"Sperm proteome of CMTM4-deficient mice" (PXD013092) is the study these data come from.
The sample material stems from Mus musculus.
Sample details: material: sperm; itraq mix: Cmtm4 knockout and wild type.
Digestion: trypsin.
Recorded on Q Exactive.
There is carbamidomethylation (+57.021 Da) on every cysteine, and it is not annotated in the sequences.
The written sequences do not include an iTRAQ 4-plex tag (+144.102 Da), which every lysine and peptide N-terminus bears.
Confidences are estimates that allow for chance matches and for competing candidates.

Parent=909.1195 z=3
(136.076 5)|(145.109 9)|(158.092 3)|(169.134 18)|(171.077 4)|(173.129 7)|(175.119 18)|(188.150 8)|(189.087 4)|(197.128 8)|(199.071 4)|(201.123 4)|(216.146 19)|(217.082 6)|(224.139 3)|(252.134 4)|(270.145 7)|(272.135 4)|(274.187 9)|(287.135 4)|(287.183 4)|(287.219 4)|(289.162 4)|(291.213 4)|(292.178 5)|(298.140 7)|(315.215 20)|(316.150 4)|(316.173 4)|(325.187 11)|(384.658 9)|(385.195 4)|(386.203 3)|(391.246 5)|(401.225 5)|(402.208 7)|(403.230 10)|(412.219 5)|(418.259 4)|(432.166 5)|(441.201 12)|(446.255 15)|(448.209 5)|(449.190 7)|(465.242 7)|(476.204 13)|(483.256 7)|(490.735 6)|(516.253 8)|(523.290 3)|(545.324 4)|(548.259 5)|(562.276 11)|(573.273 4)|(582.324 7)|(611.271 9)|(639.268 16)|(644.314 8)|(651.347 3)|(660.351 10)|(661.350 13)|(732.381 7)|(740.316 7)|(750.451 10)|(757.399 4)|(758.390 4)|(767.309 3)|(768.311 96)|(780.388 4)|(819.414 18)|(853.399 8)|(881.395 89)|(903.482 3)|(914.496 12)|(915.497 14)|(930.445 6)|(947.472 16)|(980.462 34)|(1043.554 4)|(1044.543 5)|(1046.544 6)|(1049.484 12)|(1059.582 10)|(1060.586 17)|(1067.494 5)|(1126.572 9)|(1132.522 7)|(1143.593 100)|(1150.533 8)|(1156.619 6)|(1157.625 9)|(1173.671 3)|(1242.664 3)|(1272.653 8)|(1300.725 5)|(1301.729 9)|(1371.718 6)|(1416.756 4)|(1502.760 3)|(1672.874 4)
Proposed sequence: GNCYELVSTVDTVPVQSAVLCNR
Estimated confidence: 0.99
Elemental formula: C112[13C]3H189N32[15N]O39S2
Matched intensity: 65%
Cleavages seen: 18 of 22
Species: Mus musculus
Measured neutral mass: 2724.337 Da
Residues the ladder does not order: G1-N2, T9-T12
Ion assignments:
y10	1143.59
b5	768.31
b6	881.40
b7	980.46
y7	819.41
y1	175.12
internal VP-CO	169.13
b4	639.27
y8	947.47
y5	661.35
b3	476.20
b8-H2O	1049.48
y4	562.28
internal PVQ	325.19
intact tag	145.11
a4	611.27
y10-NH3	1126.57
a6	853.40
y5-NH3	644.31
b9-H2O	1150.53
internal VP	197.13
a5	740.32
y6	732.38
internal TVD-H2O	298.14
internal PVQSAV	582.32
internal TV-CO	173.13
y3	449.19
internal PVQSA	483.26
y8-NH3	930.45
internal DT	217.08
y9	1046.54
b8	1067.49
internal PVQS	412.22
a3	448.21
immonium Y	136.08
y3-NH3	432.17
internal TV	201.12
internal ST	189.09
y2	289.16
internal DT-H2O	199.07
internal ST-H2O	171.08
b2	316.17
y2-NH3	272.14
internal QSA	287.14
internal TVD	316.15
internal VQSA	386.20
y11	1242.66
y1-NH3	158.09